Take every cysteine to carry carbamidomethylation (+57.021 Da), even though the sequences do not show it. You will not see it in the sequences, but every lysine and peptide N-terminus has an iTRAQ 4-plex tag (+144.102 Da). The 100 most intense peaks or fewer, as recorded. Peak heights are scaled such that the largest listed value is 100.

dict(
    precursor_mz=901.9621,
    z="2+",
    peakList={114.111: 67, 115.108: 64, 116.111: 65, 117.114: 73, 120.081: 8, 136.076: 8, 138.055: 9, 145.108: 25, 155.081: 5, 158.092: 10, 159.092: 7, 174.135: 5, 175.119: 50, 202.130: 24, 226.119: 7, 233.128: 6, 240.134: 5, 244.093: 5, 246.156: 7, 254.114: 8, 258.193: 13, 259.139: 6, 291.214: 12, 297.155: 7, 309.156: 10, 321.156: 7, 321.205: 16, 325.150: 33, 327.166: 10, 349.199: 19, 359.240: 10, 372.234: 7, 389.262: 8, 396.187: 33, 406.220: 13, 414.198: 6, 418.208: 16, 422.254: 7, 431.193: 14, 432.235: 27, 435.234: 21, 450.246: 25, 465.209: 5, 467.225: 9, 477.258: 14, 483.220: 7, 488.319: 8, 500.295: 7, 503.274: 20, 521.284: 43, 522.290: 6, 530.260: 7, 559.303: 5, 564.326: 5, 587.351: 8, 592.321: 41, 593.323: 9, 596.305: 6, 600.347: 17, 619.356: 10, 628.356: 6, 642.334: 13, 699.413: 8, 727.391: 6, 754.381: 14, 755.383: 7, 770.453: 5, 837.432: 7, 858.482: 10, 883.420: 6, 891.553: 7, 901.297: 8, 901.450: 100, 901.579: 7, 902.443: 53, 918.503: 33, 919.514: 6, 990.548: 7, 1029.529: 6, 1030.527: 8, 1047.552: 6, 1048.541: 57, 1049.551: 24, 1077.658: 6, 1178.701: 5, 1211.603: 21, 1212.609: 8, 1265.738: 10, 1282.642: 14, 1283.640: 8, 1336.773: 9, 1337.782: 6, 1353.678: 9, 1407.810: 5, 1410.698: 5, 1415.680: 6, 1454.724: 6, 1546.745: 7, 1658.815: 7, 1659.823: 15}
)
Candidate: GFTAAYPTQSSIPYR - firm, 99%
Mods: only the fixed ones
Calculated monoisotopic mass: 1801.9121 Da
Error: -1.4 ppm
Matched intensity: 54%
From protein: O(6)-methylguanine-induced apoptosis 2 (Stpg1, Q9D2F5)
Residues: 30-44
Species: Mus musculus
Measured neutral mass: 1801.910 Da
Annotated peaks: 114.111 -> reporter | 115.108 -> reporter | 116.111 -> reporter | 117.114 -> reporter | 120.081 -> immonium F | 136.076 -> immonium Y | 145.108 -> cleaved tag | 158.092 -> y(1)-NH3 | 174.135 -> a(1) | 175.119 -> y(1) | 202.130 -> b(1) | 309.156 -> PTQ-H2O internal | 321.156 -> y(2)-NH3 | 321.205 -> a(2) | 327.166 -> PTQ internal | 349.199 -> b(2) | 414.198 -> PTQS internal | 418.208 -> y(3)-NH3 | 422.254 -> a(3) | 432.235 -> b(3)-H2O | 435.234 -> y(3) | 450.246 -> b(3) | 503.274 -> b(4)-H2O | 521.284 -> b(4) | 522.290 -> b(4)+i | 564.326 -> a(5) | 592.321 -> b(5) | 593.323 -> b(5)+i | 1030.527 -> y(9)-H2O | 1048.541 -> y(9) | 1049.551 -> y(9)+i | 1211.603 -> y(10) | 1212.609 -> y(10)+i | 1282.642 -> y(11) | 1283.640 -> y(11)+i | 1353.678 -> y(12) | 1454.724 -> y(13)

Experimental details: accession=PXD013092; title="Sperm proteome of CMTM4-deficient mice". The sample was taken from Mus musculus. The sample: material: sperm; itraq mix: Cmtm4 knockout and wild type. Digestion: trypsin. Which instrument? Q Exactive.